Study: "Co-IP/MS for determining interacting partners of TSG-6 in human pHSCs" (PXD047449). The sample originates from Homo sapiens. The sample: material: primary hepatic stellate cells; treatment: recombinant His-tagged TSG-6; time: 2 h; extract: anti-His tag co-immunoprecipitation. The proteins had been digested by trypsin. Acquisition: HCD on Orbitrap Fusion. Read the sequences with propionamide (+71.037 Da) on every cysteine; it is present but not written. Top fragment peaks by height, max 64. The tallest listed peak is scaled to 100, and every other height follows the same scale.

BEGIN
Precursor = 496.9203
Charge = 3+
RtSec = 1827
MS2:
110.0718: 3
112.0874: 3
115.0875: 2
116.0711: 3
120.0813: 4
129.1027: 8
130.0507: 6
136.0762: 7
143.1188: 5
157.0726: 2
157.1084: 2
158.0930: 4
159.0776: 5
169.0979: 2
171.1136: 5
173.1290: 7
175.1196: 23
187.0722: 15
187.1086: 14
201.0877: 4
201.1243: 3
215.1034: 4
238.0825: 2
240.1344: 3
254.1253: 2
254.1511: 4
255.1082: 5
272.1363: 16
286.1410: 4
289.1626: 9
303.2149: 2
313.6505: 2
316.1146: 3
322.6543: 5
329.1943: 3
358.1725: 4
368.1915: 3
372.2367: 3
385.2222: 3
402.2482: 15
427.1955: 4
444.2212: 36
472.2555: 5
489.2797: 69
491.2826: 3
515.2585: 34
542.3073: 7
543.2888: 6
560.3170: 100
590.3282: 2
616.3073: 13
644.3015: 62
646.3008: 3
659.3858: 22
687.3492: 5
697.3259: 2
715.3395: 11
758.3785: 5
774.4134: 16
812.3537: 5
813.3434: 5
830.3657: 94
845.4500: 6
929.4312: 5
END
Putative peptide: KAT[Formyl]DAEADVASLNR - tentative, 50%; alternatively [Formyl]-KATDAEADVASLNR - speculative, 10%
Too few site-determining ions to place the modification firmly.
Precursor neutral mass: 1487.739 Da
Peak assignments, taking the likeliest candidate:
112.0874,R-NH3 immonium
143.1188,internal VA-CO
157.1084,y1-H2O
158.0930,y1-NH3
159.0776,internal AS
171.1136,internal VA
173.1290,internal SL-CO
175.1196,y1
187.0722,internal DA
187.1086,internal DV-CO
201.0877,internal AT[Formyl]
201.1243,internal SL
215.1034,internal DV
272.1363,y2-NH3
286.1410,internal ADV
289.1626,y2
316.1146,internal AT[Formyl]D
385.2222,y3-NH3
402.2482,y3
472.2555,y4-NH3
489.2797,y4
542.3073,y5-H2O
543.2888,y5-NH3
560.3170,y5
659.3858,y6
774.4134,y7
845.4500,y8
929.4312,b9